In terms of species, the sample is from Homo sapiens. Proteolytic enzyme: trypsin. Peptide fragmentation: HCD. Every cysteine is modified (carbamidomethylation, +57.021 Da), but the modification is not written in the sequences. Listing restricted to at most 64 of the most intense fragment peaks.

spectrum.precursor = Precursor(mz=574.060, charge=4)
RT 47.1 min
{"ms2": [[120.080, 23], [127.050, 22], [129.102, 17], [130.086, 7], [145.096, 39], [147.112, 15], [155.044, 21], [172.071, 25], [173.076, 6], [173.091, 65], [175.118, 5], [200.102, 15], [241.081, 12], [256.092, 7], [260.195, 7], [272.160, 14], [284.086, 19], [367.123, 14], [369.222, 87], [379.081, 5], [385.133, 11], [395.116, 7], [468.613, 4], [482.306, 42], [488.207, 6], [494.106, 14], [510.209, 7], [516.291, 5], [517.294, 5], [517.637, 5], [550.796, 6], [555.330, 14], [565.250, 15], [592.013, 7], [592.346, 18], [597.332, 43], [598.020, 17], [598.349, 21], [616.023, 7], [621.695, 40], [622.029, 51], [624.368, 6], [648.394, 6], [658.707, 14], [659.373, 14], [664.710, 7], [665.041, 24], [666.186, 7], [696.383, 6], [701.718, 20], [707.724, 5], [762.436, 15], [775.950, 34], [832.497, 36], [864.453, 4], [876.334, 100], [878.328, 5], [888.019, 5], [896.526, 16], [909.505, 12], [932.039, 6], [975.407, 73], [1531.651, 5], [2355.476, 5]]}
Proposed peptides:
- GNEEAQIFRPLKFNTTSVIK via the M+1 peak, 90%
Chemical formula: C103H166N28O31; Calculated mass: 2291.2274 Da; Cleavages seen: 13 of 19; Organism: Homo sapiens
Fragment assignments:
120.080,immonium F
129.102,y1-H2O+
130.086,y1-NH3+
147.112,y1+
155.044,b2-NH3+
172.071,b2+
173.076,b2+ M+1
260.195,y2+
284.086,b3-NH3+
468.613,y12+++
517.637,y13+++
555.330,y14+++
598.020,y15+++
621.695,y16+++
622.029,y16+++ M+1
624.368,y11++
648.394,y6+
664.710,y17+++
665.041,y17+++ M+1
707.724,y18+++
762.436,y7+
775.950,y13++
832.497,y14++
864.453,b15-H2O++
888.019,y15-NH3++
896.526,y15++
909.505,y8+
932.039,y16++